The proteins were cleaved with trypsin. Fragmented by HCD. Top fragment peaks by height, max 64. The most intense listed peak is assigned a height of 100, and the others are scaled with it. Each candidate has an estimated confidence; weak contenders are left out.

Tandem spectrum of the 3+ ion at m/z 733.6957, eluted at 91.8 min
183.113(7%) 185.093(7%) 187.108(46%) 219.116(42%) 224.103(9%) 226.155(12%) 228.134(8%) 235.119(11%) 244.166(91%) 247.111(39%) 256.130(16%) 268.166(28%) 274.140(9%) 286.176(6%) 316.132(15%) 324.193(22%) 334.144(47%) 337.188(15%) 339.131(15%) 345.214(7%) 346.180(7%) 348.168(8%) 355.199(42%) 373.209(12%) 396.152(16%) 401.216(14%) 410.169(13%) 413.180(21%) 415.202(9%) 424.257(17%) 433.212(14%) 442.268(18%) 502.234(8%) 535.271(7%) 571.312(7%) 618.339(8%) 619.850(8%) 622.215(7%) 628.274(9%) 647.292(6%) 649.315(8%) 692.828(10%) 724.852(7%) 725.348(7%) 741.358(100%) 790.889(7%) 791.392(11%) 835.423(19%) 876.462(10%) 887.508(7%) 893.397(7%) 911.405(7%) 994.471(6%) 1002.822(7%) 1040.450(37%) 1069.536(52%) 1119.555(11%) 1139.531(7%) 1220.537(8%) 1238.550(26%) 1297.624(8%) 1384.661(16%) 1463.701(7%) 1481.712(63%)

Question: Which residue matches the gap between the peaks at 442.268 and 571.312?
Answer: The difference is 129.044, which corresponds to glutamate (E), residue mass 129.043.

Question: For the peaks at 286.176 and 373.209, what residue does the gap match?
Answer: The distance between the peaks is 87.033, which fits the residue mass of serine (S), 87.032.

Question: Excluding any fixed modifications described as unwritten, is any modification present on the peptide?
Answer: Yes, report oxidation on M6.

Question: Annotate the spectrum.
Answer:
y(2)	244.166
y(3)	345.214
y(4)	442.268
y(5)	571.312
y(7)	835.423
y(9)	1069.536
y(9)(2+)	535.271
y(12)	1297.624
y(12)(2+)	649.315
y(13)	1384.661
y(13)(2+)	692.828
y(14)	1481.712
y(14)(2+)	741.358
y(15)(2+)	790.889
b(2)	187.108
b(3)	286.176
b(4)	373.209
y(2)-18	226.155
y(4)-18	424.257
y(14)-18	1463.701
b(3)-18	268.166
b(4)-18	355.199
b(15)-17(2+)	724.852
int PS	185.093
int VM(ox)-28	219.116
int PH	235.119
int VM(ox)	247.111
int SVS-18	256.130
int SVS	274.140
int SVM(ox)-18	316.132
int SVM(ox)	334.144
int VM(ox)V	346.180
int PSGGN	413.180
int VSVM(ox)	433.212
int PHTYE	628.274
b(15)-17(2+) M+1	725.348
y(15)(2+) M+1	791.392

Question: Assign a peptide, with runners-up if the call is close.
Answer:
- VSVSVM(ox)VPSGGNPHTYEPTPK [secure, 99%]